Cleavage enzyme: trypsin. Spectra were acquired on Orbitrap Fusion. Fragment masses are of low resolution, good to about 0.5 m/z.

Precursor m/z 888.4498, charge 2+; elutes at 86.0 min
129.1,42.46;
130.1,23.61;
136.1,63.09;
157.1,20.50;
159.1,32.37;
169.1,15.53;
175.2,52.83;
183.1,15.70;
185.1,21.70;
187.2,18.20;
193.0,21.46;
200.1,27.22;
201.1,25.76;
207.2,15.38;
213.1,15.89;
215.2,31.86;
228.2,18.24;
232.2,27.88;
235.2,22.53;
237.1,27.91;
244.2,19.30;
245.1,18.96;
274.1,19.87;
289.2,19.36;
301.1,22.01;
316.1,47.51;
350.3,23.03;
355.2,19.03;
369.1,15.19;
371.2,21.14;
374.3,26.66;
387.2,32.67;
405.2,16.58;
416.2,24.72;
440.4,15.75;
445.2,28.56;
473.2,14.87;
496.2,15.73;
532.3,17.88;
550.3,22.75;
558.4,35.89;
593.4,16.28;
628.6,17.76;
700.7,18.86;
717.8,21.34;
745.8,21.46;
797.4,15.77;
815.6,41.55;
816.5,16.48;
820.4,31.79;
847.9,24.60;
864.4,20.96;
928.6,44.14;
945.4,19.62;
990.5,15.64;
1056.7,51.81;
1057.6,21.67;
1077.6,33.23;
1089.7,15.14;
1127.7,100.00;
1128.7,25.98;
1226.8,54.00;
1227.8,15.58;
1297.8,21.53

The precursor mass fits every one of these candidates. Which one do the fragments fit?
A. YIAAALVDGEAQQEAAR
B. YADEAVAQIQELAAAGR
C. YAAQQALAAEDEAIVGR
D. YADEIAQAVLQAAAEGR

B; YADEAVAQIQELAAAGR. Matched b and y ions stand at 1 for A, 16 for B, 4 for C and 6 for D.

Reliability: 0.99
Matched peaks:
175.2	y(1) +R
232.2	y(2) +G
374.3	y(4) +AA
445.2	y(5) +A
558.4	y(6) +L
815.6	y(8) +QE
928.6	y(9) +I
1056.7	y(10) +Q
1127.7	y(11) +A
1226.8	y(12) +V
1297.8	y(13) +A
235.2	b(2) +YA
350.3	b(3) +D
550.3	b(5) +EA
1089.7	b(10)
157.1	y(1)-H2O
215.2	y(2)-NH3
797.4	y(8)-H2O
532.3	b(5)-H2O
207.2	a(2)
816.5	y(8) 13C
1057.6	y(10) 13C
1128.7	y(11) 13C
1227.8	y(12) 13C